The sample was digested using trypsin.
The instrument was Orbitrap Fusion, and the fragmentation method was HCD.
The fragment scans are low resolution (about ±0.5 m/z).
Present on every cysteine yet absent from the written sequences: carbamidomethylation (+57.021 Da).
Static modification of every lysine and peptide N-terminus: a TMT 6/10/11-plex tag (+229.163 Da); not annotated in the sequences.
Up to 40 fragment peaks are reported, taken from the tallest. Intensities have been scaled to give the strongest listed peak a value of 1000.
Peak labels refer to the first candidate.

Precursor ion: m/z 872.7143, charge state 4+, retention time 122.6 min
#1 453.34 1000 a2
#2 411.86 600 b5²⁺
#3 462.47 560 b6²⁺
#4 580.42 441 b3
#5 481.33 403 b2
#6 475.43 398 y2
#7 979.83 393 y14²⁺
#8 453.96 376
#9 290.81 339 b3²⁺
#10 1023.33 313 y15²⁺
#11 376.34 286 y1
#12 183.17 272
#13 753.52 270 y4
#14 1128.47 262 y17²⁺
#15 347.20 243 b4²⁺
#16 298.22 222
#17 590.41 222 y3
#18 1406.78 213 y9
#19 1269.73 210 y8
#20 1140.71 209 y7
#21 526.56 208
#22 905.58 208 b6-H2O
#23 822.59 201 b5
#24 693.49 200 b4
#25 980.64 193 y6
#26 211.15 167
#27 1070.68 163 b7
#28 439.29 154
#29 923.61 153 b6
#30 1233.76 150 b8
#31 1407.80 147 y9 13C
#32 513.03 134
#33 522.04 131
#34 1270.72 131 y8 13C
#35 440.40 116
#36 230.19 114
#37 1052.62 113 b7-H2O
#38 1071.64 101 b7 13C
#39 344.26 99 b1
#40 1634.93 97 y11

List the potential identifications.
NHVLETFYPISPIIDLHECNIYDVK
Conf.: 0.99
Lower-ranked matches: none close

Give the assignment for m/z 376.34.
The peak at m/z 376.34 is assigned to y1, which represents the last residue (K), charge 1+.